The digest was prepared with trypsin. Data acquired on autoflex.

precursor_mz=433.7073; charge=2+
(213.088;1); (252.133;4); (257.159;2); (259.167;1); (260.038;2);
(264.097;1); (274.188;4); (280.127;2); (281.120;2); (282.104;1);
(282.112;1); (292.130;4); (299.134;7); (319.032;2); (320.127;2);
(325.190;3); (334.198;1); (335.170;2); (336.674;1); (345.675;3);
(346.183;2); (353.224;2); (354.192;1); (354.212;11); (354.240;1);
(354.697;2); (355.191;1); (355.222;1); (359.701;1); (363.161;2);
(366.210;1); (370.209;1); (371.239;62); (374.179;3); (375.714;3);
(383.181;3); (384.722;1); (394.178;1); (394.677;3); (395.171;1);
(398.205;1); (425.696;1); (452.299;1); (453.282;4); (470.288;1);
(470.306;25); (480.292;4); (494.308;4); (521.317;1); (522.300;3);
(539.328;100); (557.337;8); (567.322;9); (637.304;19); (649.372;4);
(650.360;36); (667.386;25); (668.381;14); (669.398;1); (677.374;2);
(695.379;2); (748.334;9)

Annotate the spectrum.
y2 = 274.188; y3 = 371.239; y4 = 470.306; y5 = 637.304; y6^2 = 383.181; y2-NH3 = 257.159; y3-NH3 = 354.212; y4-H2O = 452.299; y4-NH3 = 453.282; y5-H3PO4 = 539.328; y6-H3PO4 = 667.386; y6-NH3 = 748.334; y6-H3PO4^2 = 334.198; y6-H2O^2 = 374.179; b2-NH3 = 213.088; b3-H3PO4 = 299.134; b4-H3PO4 = 398.205; precursor-H3PO4^2 = 384.722

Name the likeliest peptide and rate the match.
TQS(ph)VPVR
Probability correct: 99%